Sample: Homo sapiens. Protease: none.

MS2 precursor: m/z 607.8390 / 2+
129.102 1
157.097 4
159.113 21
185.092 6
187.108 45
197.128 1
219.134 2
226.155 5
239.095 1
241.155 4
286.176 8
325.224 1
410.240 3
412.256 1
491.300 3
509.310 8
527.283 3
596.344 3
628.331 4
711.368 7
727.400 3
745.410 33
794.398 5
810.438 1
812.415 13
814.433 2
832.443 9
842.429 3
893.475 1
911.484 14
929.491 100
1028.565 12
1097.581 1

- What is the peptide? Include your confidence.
  SVVPSPKVSDTV [99%]

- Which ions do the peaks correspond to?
  929.491 y_9
187.108 b_2
745.410 y_7
159.113 a_2
911.484 y_9-H2O
1028.565 y_10
832.443 y_8
286.176 b_3
509.310 int(PSPKV)
185.092 int(PS)
226.155 int(PK)
628.331 int(PKVSDT)
157.097 int(PS-CO)
596.344 int(PSPKVS)
527.283 int(PKVSD)
727.400 y_7-H2O
410.240 int(PSPK)
219.134 y_2
814.433 y_8-H2O
325.224 int(PKV)
197.128 int(VP)
412.256 int(SPKV)
1097.581 b_11

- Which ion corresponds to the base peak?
  For m/z 929.491, the assignment is y_9: the last 9 residues (PSPKVSDTV), charge 1+.